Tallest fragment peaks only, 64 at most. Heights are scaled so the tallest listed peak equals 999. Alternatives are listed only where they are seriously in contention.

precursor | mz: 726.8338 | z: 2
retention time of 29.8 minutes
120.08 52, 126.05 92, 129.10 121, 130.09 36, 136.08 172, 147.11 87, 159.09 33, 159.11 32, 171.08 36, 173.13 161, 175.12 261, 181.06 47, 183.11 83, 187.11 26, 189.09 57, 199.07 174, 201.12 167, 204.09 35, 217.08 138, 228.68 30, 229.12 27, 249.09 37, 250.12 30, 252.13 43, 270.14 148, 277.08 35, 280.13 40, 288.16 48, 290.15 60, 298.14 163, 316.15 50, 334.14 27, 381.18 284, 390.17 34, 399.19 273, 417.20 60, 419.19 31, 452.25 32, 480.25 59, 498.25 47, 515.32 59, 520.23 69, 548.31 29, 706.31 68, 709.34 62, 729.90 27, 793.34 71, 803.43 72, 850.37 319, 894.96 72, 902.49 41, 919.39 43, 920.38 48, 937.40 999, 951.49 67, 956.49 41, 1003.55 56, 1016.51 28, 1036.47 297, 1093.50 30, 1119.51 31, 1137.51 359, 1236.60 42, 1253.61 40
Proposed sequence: ESVTVSGSWTEDR [very high]
Mods: none | Elemental formula: C60H93N17O25 | Precursor mass error: +0.1 ppm | Neutral mass: 1451.653 Da
Fragment annotation: 175.12 is y1; 290.15 is y2; 419.19 is y3; 520.23 is y4; 706.31 is y5; 793.34 is y6; 850.37 is y7; 937.40 is y8; 1036.47 is y9; 1137.51 is y10; 217.08 is b2; 316.15 is b3; 417.20 is b4; 919.39 is y8-H2O; 920.38 is y8-NH3; 1119.51 is y10-H2O; 199.07 is b2-H2O; 298.14 is b3-H2O; 399.19 is b4-H2O; 498.25 is b5-H2O; 189.09 is a2; 288.16 is a3; 159.11 is int. SV-CO; 173.13 is int. VT-CO; 183.11 is int. VT-H2O; 187.11 is int. SV; 201.12 is int. VT; 159.09 is imm. W

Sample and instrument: The peptides come from proteins digested with trypsin. For these measurements the instrument was Q Exactive HF and fragmentation was done by HCD.